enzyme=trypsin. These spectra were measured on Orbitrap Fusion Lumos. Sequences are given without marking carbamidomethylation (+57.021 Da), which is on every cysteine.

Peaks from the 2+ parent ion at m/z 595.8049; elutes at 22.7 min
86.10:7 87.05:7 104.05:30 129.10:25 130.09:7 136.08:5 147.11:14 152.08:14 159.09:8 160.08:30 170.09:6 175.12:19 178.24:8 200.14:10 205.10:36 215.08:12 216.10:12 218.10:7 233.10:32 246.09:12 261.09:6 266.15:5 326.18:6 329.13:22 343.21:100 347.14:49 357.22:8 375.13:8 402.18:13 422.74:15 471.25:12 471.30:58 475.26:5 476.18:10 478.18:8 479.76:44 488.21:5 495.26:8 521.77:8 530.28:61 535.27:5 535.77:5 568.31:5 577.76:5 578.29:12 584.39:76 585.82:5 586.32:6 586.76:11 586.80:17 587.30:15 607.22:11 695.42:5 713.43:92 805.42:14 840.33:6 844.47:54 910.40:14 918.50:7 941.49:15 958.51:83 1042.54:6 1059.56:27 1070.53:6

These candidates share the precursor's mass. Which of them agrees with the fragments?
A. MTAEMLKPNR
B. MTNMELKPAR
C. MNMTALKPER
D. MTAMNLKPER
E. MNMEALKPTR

B fits best. Counting the matched b and y ions gives 6 for A, 16 for B, 7 for C, 6 for D and 4 for E.

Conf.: 0.99
Matched peaks: y3 at 343.21, y6 at 713.43, y8 at 958.51, y5 at 584.39, y9++ at 530.28, y4 at 471.30, y7 at 844.47, b3 at 347.14, y8++ at 479.76, a2 at 205.10, b2 at 233.10, immonium M at 104.05, y9 at 1059.56, b3-H2O at 329.13, y1 at 175.12, parent-H2O++ at 586.80, y7++ at 422.74, y8-NH3 at 941.49, parent-NH3++ at 587.30, int(TN) at 216.10, int(NM) at 246.09, y8-NH3++ at 471.25, b2-H2O at 215.08, b5 at 607.22, int(TNME) at 476.18, b4 at 478.18, y6++ at 357.22, y9-NH3++ at 521.77, int(NME) at 375.13, immonium N at 87.05, int(NM-CO) at 218.10, immonium L/I at 86.10, y9-NH3 at 1042.54, y3-NH3 at 326.18, int(ME) at 261.09, int(NMEL) at 488.21, y6-H2O at 695.42